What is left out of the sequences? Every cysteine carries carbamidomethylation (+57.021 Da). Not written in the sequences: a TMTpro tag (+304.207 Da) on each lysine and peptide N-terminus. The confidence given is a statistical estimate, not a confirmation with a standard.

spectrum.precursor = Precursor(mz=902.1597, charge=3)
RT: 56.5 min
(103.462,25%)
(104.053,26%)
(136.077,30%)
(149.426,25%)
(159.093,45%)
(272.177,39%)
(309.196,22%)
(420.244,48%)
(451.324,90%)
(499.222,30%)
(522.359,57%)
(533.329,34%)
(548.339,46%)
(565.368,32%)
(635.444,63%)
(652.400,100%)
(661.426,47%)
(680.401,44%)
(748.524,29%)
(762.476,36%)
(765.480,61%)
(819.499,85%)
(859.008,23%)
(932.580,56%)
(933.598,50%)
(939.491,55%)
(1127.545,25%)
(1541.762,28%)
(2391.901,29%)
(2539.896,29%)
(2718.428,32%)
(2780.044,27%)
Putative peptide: GSVITGIYSEDDVWILSNK
How sure: strong, 90%
Modifications: only the fixed ones | Cleavages seen: 9 of 18 | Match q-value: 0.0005 | Protein match: Thioredoxin domain-containing protein 16 (Txndc16, Q7TN22) | Measured neutral mass: 2703.457 Da
Annotation:
(103.462,25%) <unassigned>
(104.053,26%) <unassigned>
(136.077,30%) <imm Y>
(149.426,25%) <unassigned>
(159.093,45%) <imm W>
(272.177,39%) <unassigned>
(309.196,22%) <unassigned>
(420.244,48%) <unassigned>
(451.324,90%) <y1+>
(499.222,30%) <unassigned>
(522.359,57%) <unassigned>
(533.329,34%) <unassigned>
(548.339,46%) <b3+>
(565.368,32%) <y2+>
(635.444,63%) <unassigned>
(652.400,100%) <y3+>
(661.426,47%) <b4+>
(680.401,44%) <unassigned>
(748.524,29%) <unassigned>
(762.476,36%) <b5+>
(765.480,61%) <y4+>
(819.499,85%) <b6+>
(859.008,23%) <unassigned>
(932.580,56%) <b7+>
(933.598,50%) <unassigned>
(939.491,55%) <unassigned>
(1127.545,25%) <unassigned>
(1541.762,28%) <unassigned>
(2391.901,29%) <unassigned>
(2539.896,29%) <unassigned>
(2718.428,32%) <unassigned>
(2780.044,27%) <unassigned>

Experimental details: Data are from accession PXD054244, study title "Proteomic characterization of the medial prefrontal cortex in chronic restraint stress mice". Species: Mus musculus. Experimental condition: material: medial prefrontal cortex. Digestion enzyme: trypsin. Spectra were acquired on Orbitrap Fusion Lumos.